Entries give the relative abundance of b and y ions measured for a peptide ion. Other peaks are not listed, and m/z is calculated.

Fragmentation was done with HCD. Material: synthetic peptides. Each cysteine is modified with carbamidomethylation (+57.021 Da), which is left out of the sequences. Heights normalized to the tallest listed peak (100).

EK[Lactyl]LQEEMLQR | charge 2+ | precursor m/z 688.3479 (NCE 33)
peak 175.119 / 60.0 y_1, peak 303.178 / 16.9 y_2, peak 330.166 / 49.2 b_2, peak 416.262 / 19.9 y_3, peak 443.250 / 9.1 b_3, peak 547.302 / 25.7 y_4, peak 571.309 / 12.7 b_4, peak 676.345 / 45.5 y_5, peak 805.387 / 62.1 y_6, peak 933.446 / 81.3 y_7
peak 1046.530 / 100.0 y_8

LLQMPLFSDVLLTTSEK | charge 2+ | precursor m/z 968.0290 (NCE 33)
peak 147.113 / 7.2 y_1, peak 227.175 / 44.5 b_2, peak 276.155 / 4.2 y_2, peak 355.234 / 100.0 b_3, peak 363.187 / 10.2 y_3, peak 464.235 / 12.5 y_4, peak 486.274 / 7.7 b_4, peak 565.283 / 30.0 y_5, peak 678.367 / 24.0 y_6, peak 725.395 / 3.8 y_13^2
peak 791.451 / 19.8 y_7, peak 890.519 / 11.4 y_8, peak 1005.546 / 9.3 y_9, peak 1092.578 / 27.4 y_10, peak 1239.647 / 28.7 y_11, peak 1352.731 / 9.1 y_12, peak 1449.784 / 71.0 y_13, peak 1580.824 / 8.5 y_14

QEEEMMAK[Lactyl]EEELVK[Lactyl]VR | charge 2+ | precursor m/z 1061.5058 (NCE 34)
peak 175.119 / 29.4 y_1, peak 258.108 / 19.2 b_2, peak 274.187 / 19.1 y_2, peak 387.151 / 16.0 b_3, peak 474.303 / 49.3 y_3, peak 516.194 / 14.2 b_4, peak 573.372 / 19.3 y_4, peak 647.234 / 7.5 b_5, peak 686.456 / 25.6 y_5, peak 778.275 / 2.9 b_6
peak 815.499 / 22.5 y_6, peak 849.312 / 3.2 b_7, peak 944.541 / 41.1 y_7, peak 1073.584 / 75.0 y_8, peak 1273.700 / 78.5 y_9, peak 1344.737 / 100.0 y_10, peak 1475.777 / 59.3 y_11, peak 1606.818 / 26.8 y_12, peak 1735.860 / 10.0 y_13, peak 1864.903 / 10.0 y_14

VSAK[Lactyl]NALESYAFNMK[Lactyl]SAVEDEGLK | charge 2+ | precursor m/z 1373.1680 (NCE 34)
peak 147.113 / 23.0 y_1, peak 187.108 / 14.4 b_2, peak 258.145 / 12.3 b_3, peak 260.197 / 11.5 y_2, peak 317.218 / 45.8 y_3, peak 446.261 / 46.1 y_4, peak 458.261 / 29.9 b_4, peak 561.288 / 54.8 y_5, peak 572.304 / 12.9 b_5, peak 643.341 / 35.3 b_6
peak 690.330 / 86.6 y_6, peak 789.399 / 45.7 y_7, peak 860.436 / 55.3 y_8, peak 947.468 / 100.0 y_9, peak 1147.584 / 62.7 y_10, peak 1278.625 / 37.1 y_11, peak 1392.667 / 46.3 y_12, peak 1539.736 / 35.4 y_13, peak 1610.773 / 24.9 y_14, peak 1773.836 / 13.4 y_15
peak 1860.868 / 13.2 y_16, peak 1989.911 / 11.0 y_17

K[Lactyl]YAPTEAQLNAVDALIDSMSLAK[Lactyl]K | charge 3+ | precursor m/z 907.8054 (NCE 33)
peak 147.113 / 18.9 y_1, peak 347.229 / 59.8 y_2, peak 364.187 / 39.9 b_2, peak 381.687 / 5.6 b_6^2, peak 417.206 / 30.7 b_7^2, peak 418.266 / 50.1 y_3, peak 435.224 / 81.9 b_3, peak 481.235 / 17.7 b_8^2, peak 531.350 / 22.7 y_4, peak 532.277 / 1.9 b_4
peak 537.777 / 26.5 b_9^2, peak 594.798 / 12.0 b_10^2, peak 618.382 / 43.1 y_5, peak 630.317 / 92.0 b_11^2, peak 633.324 / 8.4 b_5, peak 679.851 / 11.9 b_12^2, peak 737.365 / 6.2 b_13^2, peak 749.423 / 18.7 y_6, peak 762.367 / 54.8 b_6, peak 772.883 / 7.1 b_14^2
peak 824.435 / 1.9 y_15^2, peak 833.404 / 30.3 b_7, peak 836.455 / 44.5 y_7, peak 951.482 / 100.0 y_8, peak 961.463 / 60.9 b_8, peak 1064.566 / 84.8 y_9, peak 1074.547 / 25.5 b_9, peak 1177.650 / 35.0 y_10, peak 1188.589 / 8.0 b_10, peak 1248.687 / 18.8 y_11
peak 1259.627 / 20.7 b_11, peak 1358.695 / 2.8 b_12, peak 1363.714 / 51.4 y_12, peak 1462.782 / 16.6 y_13, peak 1473.722 / 3.4 b_13, peak 1533.819 / 6.6 y_14, peak 1544.759 / 6.6 b_14, peak 1647.862 / 5.9 y_15, peak 1657.843 / 1.9 b_15, peak 1760.946 / 1.8 y_16